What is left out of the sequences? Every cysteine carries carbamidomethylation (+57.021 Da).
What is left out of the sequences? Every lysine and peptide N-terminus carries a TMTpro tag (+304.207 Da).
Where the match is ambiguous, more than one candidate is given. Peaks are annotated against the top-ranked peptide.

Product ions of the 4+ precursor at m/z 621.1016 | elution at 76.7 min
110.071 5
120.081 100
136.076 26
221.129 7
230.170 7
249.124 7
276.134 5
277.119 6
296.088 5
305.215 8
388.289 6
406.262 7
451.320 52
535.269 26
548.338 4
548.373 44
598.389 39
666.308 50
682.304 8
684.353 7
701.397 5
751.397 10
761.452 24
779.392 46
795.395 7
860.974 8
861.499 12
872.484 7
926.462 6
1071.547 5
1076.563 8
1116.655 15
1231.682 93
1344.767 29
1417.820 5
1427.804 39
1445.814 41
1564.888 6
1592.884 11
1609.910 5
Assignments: 451.320 y1 +K, 598.389 y2 +F, 761.452 y3 +Y, 406.262 b1 +T, 684.353 b3 +YD, 1116.655 b4 +K, 1231.682 b5 +D, 1344.767 b6 +I, 1445.814 b7 +T, 1592.884 b8 +F, 860.974 b9++ +Q, 872.484 y4-NH3, 1427.804 b7-H2O, 1417.820 a7, 1564.888 a8, 221.129 internal TF-CO, 249.124 internal TF, 276.134 internal FQ, 548.338 internal DK, 120.081 imm F, 136.076 imm Y, 305.215 cleaved tag
First choice: TYDKDITFQYFK
Probability: 99%
PTMs: only the fixed ones
Calculated monoisotopic mass: 2480.3773 Da
Precursor error: -0.0 ppm
Matched intensity: 67%
Backbone bonds with an ion: 10 of 11
Protein match: Calcipressin-1 (Rcan1, Q6IN33)
Residues: 38-49
Species: Rattus norvegicus
Order taken from the database: Y2-D3

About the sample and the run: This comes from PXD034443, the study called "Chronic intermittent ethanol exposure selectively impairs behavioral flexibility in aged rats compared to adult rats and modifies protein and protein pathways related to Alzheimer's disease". The sample derives from Rattus norvegicus. Sample details: material: hippocampus; time: young adult (8 weeks old at start); tmt mix: ethanol gavage and water gavage rats; fraction: 11. Digestion: trypsin. These spectra were measured on Q Exactive HF.